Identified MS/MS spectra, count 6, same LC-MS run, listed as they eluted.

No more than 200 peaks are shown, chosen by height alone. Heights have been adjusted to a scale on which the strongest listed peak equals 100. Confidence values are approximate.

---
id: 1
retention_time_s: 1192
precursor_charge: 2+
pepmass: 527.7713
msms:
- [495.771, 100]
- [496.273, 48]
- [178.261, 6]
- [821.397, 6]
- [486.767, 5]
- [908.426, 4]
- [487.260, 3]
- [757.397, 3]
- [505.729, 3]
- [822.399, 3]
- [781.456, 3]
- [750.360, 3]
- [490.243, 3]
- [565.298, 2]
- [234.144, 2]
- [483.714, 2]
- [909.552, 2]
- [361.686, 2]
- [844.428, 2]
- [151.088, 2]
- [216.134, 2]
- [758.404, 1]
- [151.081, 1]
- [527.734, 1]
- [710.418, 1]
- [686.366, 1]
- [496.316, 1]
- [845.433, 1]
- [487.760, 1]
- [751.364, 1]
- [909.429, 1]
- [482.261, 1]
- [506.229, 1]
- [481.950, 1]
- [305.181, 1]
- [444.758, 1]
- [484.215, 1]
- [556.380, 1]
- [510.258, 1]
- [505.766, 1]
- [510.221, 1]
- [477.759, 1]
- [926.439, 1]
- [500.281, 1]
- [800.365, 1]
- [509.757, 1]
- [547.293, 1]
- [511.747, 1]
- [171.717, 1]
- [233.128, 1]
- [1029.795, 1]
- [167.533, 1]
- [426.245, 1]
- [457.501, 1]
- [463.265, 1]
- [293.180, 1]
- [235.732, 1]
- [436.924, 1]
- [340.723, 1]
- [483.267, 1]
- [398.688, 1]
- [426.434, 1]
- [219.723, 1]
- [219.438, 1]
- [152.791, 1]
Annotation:
234.144 y2
305.181 y3
565.298 y5
490.243 b4
750.360 b6
821.397 b7
908.426 b8
216.134 y2-H2O
547.293 y5-H2O
426.245 b4-CH4SO
686.366 b6-CH4SO
757.397 b7-CH4SO
844.428 b8-CH4SO
495.771 precursor-CH4SO(2+)
496.273 precursor-CH4SO(2+) M+1
751.364 b6 M+1
758.404 b7-CH4SO M+1
822.399 b7 M+1
845.433 b8-CH4SO M+1
909.429 b8 M+1
Match: RVSM[Oxidation]PYASK
ID confidence: 90%

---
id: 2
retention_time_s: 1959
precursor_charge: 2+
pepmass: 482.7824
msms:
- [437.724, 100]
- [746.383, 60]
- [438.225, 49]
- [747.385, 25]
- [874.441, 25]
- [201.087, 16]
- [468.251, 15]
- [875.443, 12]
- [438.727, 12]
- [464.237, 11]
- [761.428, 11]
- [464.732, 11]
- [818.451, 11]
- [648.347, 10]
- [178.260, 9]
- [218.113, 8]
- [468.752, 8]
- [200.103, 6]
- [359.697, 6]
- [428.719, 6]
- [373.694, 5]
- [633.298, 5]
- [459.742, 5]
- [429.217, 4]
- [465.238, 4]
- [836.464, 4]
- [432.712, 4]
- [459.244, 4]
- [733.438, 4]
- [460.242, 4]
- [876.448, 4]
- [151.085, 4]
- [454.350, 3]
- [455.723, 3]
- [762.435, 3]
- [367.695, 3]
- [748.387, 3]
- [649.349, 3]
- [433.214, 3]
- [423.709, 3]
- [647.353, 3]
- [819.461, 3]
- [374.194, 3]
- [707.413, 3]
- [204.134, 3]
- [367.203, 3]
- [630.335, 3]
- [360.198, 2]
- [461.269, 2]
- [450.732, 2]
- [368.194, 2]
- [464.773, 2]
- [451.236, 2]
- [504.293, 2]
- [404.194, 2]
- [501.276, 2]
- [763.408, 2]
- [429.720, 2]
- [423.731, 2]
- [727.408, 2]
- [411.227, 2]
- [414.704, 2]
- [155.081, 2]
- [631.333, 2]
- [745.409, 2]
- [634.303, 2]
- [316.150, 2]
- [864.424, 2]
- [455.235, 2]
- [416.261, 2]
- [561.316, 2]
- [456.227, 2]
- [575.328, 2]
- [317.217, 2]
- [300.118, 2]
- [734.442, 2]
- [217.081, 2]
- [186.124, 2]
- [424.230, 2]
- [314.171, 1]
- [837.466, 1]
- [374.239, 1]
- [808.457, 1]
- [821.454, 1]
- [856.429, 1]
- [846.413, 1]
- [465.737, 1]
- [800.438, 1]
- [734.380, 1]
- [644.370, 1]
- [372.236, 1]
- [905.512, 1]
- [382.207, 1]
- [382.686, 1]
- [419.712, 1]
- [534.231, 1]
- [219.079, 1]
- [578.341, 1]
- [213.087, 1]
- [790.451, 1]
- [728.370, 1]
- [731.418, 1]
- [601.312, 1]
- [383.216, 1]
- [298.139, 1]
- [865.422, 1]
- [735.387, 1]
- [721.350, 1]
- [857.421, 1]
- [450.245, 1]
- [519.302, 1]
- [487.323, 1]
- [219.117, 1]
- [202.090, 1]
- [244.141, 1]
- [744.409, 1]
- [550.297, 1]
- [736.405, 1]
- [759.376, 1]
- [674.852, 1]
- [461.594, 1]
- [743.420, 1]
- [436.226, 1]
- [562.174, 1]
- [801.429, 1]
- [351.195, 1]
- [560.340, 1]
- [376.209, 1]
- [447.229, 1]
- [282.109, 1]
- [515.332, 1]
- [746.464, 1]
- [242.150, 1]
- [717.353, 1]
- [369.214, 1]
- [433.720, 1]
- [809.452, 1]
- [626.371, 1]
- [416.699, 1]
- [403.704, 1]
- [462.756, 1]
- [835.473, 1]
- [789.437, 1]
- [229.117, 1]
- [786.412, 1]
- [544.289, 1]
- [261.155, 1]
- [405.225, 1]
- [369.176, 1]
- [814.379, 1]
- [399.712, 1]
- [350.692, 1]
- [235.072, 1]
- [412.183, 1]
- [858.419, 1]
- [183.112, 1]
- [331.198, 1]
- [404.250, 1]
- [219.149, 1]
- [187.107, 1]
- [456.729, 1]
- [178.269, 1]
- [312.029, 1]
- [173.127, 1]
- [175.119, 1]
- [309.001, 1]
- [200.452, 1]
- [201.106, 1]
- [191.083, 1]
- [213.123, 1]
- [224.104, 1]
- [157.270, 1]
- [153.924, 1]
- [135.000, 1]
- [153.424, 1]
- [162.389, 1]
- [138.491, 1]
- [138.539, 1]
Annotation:
204.134 y2
317.217 y3
404.250 y4
461.269 y5
560.340 y6
707.413 y7
808.457 y8
405.225 b3
504.293 b4
561.316 b5
648.347 b6
761.428 b7
818.451 b8
186.124 y2-H2O
187.107 y2-NH3
790.451 y8-H2O
244.141 b4-NH3(2+)
544.289 b5-NH3
630.335 b6-H2O
743.420 b7-H2O
744.409 b7-NH3
800.438 b8-H2O
801.429 b8-NH3
733.438 a7
631.333 b6-H2O M+1
649.349 b6 M+1
734.442 a7 M+1
762.435 b7 M+1
819.461 b8 M+1
Match: RTFVGSLGK
ID confidence: 90%
Likely also present: M[Oxidation]ATEVAARV [z=2] - b2 219.079, y4 416.261, y5 515.332, y6 644.370, b8 846.413

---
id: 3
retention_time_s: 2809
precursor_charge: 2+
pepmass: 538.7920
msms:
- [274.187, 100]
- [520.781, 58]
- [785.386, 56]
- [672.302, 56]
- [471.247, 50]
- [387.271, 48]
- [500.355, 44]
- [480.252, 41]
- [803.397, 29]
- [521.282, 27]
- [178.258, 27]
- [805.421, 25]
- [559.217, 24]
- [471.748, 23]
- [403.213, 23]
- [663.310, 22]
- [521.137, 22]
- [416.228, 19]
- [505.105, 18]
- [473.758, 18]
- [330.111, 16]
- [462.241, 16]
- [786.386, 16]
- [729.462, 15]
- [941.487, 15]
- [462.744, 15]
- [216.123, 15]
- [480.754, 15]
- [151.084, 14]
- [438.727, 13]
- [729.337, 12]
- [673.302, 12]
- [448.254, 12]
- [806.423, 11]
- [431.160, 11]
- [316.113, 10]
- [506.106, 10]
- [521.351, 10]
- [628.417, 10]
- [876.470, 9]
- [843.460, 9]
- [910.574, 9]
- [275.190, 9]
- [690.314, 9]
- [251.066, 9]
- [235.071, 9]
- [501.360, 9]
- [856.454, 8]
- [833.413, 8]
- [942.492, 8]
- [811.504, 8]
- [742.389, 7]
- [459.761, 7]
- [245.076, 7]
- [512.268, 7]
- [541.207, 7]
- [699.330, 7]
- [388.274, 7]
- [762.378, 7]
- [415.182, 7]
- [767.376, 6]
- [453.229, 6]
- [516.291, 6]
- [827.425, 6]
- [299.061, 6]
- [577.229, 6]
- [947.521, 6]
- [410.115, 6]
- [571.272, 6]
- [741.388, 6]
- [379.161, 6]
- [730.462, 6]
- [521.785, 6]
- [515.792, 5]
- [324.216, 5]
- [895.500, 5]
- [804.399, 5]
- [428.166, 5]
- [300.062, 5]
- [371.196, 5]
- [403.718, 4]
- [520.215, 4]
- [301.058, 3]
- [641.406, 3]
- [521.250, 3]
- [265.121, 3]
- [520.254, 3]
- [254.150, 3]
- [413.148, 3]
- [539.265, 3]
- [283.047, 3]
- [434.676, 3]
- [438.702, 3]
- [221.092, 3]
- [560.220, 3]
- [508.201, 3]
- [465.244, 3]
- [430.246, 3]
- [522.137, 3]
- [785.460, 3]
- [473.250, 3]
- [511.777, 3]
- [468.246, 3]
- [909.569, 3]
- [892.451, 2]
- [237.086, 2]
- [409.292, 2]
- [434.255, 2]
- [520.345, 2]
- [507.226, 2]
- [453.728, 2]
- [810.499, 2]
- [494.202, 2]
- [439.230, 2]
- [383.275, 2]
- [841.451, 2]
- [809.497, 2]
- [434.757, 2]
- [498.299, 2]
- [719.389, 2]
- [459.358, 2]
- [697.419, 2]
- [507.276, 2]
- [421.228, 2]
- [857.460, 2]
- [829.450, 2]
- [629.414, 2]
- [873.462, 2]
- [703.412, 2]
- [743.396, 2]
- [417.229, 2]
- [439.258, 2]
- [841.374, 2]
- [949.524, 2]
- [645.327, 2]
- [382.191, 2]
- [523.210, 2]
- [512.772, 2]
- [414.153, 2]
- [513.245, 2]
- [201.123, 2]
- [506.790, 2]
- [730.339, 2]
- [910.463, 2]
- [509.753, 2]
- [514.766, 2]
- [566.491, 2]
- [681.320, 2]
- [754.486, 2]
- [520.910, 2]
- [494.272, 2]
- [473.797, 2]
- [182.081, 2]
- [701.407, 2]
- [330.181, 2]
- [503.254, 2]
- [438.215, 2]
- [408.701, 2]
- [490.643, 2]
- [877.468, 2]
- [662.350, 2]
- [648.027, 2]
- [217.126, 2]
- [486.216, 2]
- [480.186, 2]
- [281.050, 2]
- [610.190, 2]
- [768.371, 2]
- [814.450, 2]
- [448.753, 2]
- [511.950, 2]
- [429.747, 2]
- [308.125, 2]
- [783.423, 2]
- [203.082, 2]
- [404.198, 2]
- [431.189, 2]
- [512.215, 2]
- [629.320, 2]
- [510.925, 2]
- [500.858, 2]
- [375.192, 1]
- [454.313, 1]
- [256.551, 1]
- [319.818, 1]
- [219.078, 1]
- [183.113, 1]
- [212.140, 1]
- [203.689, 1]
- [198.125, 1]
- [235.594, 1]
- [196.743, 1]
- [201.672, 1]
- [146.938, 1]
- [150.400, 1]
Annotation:
274.187 y2
387.271 y3
500.355 y4
628.417 y5
729.462 y6
577.229 b5
690.314 b6
803.397 b7
480.252 b8(2+)
429.747 y7-H2O(2+)
330.111 b3-H2O
431.160 b4-H2O
559.217 b5-H2O
672.302 b6-H2O
785.386 b7-H2O
895.500 b8-CH4SO
941.487 b8-H2O
471.247 b8-H2O(2+)
506.790 precursor-CH4SO(2+)
219.078 int AM[Oxidation]
383.275 int IIR
275.190 y2 M+1
388.274 y3 M+1
471.748 b8-H2O(2+) M+1
480.754 b8(2+) M+1
501.360 y4 M+1
560.220 b5-H2O M+1
629.414 y5 M+1
673.302 b6-H2O M+1
730.462 y6 M+1
786.386 b7-H2O M+1
804.399 b7 M+1
942.492 b8-H2O M+1
Match: EAM[Oxidation]TQIIRV
ID confidence: 99%

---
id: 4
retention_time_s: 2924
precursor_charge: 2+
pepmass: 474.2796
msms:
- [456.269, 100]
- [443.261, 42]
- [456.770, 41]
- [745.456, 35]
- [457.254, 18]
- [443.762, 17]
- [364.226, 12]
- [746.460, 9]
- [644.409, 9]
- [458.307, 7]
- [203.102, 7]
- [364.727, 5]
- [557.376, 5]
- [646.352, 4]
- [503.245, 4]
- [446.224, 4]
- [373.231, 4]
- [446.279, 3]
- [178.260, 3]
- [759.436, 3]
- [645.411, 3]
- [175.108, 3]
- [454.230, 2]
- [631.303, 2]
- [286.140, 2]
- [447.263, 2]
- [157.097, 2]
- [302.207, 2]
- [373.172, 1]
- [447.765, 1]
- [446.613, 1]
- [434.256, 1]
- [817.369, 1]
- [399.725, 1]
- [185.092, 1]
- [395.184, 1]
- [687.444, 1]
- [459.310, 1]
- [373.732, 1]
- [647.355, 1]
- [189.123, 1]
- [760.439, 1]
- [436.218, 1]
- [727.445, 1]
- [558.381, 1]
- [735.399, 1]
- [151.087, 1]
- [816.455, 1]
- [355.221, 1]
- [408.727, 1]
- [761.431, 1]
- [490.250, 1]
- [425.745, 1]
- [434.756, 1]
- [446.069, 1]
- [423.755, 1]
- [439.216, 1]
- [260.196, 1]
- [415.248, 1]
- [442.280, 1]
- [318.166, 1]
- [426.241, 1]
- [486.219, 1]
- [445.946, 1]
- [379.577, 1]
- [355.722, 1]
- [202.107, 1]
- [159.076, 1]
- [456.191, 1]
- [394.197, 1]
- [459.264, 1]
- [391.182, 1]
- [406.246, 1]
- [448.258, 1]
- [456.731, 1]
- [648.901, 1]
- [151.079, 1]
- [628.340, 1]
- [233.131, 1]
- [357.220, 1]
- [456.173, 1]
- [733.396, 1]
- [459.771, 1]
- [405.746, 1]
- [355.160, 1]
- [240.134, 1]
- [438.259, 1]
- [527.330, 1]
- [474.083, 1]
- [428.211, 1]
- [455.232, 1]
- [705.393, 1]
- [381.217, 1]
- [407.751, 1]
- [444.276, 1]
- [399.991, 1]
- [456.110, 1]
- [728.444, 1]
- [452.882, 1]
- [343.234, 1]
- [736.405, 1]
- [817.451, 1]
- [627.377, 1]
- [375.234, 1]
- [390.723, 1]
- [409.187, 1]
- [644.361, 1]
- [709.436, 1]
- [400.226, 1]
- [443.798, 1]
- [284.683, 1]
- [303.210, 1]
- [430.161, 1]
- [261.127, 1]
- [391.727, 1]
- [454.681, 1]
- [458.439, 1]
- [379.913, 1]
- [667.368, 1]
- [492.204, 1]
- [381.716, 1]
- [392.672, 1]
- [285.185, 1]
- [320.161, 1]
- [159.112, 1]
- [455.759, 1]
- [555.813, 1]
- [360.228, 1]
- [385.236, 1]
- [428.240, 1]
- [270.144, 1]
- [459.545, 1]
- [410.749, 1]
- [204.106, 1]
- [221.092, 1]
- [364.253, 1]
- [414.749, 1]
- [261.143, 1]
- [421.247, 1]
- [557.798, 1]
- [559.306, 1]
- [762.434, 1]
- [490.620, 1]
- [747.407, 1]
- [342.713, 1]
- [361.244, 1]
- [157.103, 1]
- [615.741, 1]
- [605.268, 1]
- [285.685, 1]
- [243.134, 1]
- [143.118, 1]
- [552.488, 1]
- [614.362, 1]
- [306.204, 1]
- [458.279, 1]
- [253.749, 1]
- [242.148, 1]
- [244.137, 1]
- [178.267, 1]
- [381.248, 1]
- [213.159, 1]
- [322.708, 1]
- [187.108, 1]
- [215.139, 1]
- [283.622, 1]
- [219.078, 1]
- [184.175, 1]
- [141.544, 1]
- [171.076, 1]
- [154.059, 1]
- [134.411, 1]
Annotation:
189.123 y2
302.207 y3
458.307 y4
557.376 y5
644.409 y6
322.708 y6(2+)
745.456 y7
373.231 y7(2+)
423.755 y8(2+)
203.102 b2
391.182 b4
490.250 b5
646.352 b6
759.436 b7
816.455 b8
627.377 y6-NH3
727.445 y7-H2O
364.226 y7-H2O(2+)
414.749 y8-H2O(2+)
185.092 b2-H2O
286.140 b3-H2O
373.172 b4-H2O
628.340 b6-H2O
399.725 b8-H2O(2+)
175.108 a2
204.106 b2 M+1
303.210 y3 M+1
364.727 y7-H2O(2+) M+1
373.732 y7(2+) M+1
400.226 b8-H2O(2+) M+1
459.310 y4 M+1
558.381 y5 M+1
645.411 y6 M+1
647.355 b6 M+1
728.444 y7-H2O M+1
746.460 y7 M+1
760.439 b7 M+1
817.451 b8 M+1
Match: TTTSVRIGL
ID confidence: 99%

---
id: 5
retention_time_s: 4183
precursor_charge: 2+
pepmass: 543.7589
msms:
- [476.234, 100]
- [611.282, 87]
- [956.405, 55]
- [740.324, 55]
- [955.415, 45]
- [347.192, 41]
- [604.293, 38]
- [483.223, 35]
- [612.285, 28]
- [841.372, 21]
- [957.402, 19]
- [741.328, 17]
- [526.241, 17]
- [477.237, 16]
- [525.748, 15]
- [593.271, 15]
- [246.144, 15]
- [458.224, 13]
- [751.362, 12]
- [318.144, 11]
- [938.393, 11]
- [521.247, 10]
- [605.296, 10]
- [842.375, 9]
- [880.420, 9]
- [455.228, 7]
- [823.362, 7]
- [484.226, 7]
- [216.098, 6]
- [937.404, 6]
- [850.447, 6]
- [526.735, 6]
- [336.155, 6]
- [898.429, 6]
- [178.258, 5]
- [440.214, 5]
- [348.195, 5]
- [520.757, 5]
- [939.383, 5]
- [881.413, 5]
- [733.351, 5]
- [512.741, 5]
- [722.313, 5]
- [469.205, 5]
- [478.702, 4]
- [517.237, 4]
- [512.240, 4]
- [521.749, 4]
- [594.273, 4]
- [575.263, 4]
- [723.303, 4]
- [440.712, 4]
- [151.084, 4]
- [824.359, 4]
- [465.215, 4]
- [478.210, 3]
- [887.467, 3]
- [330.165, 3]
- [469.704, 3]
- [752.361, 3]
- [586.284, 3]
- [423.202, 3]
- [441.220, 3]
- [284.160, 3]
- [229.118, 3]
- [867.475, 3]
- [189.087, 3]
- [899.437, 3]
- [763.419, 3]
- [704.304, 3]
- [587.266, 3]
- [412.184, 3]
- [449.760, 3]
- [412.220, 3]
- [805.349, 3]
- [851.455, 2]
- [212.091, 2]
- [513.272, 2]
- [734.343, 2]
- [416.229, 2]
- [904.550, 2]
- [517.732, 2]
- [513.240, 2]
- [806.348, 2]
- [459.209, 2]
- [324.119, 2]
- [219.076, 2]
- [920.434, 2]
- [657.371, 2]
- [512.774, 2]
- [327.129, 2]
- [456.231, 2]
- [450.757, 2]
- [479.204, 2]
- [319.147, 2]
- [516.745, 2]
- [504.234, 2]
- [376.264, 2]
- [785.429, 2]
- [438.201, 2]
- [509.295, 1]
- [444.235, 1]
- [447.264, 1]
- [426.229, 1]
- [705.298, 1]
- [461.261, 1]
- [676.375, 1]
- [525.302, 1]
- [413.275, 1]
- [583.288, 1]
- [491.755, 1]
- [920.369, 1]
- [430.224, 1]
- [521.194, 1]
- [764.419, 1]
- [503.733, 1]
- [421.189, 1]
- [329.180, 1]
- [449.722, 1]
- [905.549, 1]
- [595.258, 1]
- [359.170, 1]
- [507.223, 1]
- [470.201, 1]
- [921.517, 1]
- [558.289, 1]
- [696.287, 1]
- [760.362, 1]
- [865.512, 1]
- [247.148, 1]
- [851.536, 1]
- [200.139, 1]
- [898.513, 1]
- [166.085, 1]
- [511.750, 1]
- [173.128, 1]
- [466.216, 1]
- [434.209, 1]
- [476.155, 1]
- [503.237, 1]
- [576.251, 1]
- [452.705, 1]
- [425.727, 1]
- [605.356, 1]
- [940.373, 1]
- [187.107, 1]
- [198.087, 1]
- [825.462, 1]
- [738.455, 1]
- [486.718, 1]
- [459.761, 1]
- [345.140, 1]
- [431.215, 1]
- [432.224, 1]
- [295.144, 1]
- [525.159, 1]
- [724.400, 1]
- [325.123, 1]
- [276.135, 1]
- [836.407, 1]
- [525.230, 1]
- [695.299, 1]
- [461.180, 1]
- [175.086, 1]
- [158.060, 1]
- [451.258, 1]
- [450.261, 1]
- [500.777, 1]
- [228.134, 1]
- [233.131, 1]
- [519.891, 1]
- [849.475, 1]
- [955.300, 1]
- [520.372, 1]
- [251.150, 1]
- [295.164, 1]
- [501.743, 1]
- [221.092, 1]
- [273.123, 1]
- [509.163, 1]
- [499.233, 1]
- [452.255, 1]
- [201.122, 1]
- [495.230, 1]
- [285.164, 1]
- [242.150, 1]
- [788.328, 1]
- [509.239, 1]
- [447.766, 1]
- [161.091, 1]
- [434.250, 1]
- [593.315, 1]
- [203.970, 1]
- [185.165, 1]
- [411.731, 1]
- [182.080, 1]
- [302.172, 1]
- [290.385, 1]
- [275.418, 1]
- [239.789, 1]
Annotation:
246.144 y2
347.192 y3
476.234 y4
604.293 y5
751.362 y6
898.429 y7
189.087 b2
336.155 b3
483.223 b4
611.282 b5
740.324 b6
841.372 b7
955.415 b8
228.134 y2-H2O
229.118 y2-NH3
329.180 y3-H2O
330.165 y3-NH3
458.224 y4-H2O
459.209 y4-NH3
586.284 y5-H2O
587.266 y5-NH3
733.351 y6-H2O
880.420 y7-H2O
318.144 b3-H2O
465.215 b4-H2O
593.271 b5-H2O
722.313 b6-H2O
723.303 b6-NH3
823.362 b7-H2O
937.404 b8-H2O
938.393 b8-NH3
161.091 a2
455.228 a4
583.288 a5
198.087 int TN-H2O
216.098 int TN
276.135 int FQ
295.144 int FF
327.129 int ETN-H2O
345.140 int ETN
423.202 int FFQ
247.148 y2 M+1
319.147 b3-H2O M+1
348.195 y3 M+1
456.231 a4 M+1
466.216 b4-H2O M+1
477.237 y4 M+1
484.226 b4 M+1
594.273 b5-H2O M+1
605.296 y5 M+1
612.285 b5 M+1
741.328 b6 M+1
752.361 y6 M+1
824.359 b7-H2O M+1
842.375 b7 M+1
899.437 y7 M+1
Match: STFFQETNI
ID confidence: 99%

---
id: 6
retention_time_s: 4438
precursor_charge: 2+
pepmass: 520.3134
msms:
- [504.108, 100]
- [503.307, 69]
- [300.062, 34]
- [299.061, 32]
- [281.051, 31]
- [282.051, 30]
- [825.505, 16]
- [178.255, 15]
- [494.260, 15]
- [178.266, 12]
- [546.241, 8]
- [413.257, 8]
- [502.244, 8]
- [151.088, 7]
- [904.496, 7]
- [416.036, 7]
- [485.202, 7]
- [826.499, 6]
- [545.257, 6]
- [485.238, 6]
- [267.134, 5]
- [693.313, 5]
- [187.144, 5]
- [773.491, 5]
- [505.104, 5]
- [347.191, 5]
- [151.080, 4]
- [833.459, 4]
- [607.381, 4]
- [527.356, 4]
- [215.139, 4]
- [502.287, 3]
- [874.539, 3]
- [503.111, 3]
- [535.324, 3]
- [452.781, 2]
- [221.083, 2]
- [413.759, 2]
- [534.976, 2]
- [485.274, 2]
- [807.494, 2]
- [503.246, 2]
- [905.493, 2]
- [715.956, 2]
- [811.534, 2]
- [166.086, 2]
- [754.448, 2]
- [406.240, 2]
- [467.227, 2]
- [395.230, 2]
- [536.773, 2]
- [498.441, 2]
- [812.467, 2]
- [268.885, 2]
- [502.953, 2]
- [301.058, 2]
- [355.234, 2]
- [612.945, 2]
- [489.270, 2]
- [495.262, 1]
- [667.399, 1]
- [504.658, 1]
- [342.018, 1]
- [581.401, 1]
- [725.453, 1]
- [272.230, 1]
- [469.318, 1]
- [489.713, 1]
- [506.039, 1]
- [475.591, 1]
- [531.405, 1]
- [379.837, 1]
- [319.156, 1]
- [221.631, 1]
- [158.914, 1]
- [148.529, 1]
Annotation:
166.086 y1
267.134 y2
395.230 y3
607.381 y5
754.448 y6
215.139 b2
773.491 b7
874.539 b8
187.144 a2
Match: LTAFVLKTF
ID confidence: 90%

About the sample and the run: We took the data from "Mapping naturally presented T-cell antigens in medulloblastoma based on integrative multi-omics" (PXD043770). The sample originates from Homo sapiens. Sample conditions: material: brain tumor tissue; clinical group: medulloblastoma; extract: HLA class I immunoprecipitation (W6/32). Which protease was used? None; the peptides were measured undigested. Acquisition details: instrument Orbitrap Fusion Lumos, fragmentation CID.